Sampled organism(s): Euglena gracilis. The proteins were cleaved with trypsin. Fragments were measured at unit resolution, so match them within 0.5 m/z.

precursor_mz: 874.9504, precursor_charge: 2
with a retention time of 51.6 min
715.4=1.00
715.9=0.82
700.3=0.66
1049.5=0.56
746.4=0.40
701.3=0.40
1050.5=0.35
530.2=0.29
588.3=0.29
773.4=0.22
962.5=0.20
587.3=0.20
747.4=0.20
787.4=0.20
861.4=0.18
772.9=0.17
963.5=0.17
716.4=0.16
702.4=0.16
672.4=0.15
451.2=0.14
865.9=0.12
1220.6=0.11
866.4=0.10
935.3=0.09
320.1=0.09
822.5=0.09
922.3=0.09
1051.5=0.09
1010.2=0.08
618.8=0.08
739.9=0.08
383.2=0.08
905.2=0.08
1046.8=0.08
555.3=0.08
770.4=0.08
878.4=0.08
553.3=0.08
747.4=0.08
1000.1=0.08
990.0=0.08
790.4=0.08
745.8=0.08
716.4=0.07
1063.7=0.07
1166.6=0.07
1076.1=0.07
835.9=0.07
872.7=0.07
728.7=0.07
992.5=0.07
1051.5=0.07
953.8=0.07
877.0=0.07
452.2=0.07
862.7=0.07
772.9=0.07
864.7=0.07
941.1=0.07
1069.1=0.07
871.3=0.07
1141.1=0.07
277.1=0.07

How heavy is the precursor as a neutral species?
Mass (neutral) 1747.886 Da, computed as (m/z − 1.00728) × 2.

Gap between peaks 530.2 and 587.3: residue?
Measured gap 57.1 versus residue mass 57.0: a match to glycine (G).

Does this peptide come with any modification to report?
None to report.

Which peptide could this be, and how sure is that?
GFDPLGLSTDPVVFER [high]

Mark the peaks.
451.2 is y3+; 746.4 is y6+; 861.4 is y7+; 962.5 is y8+; 1049.5 is y9+; 715.4 is y13++; 773.4 is y14++; 320.1 is b3+; 530.2 is b5+; 587.3 is b6+; 700.3 is b7+; 787.4 is b8+; 672.4 is a7+; 865.9 is p-H2O++; 701.3 is b7+ isotope; 747.4 is y6+ isotope; 1050.5 is y9+ isotope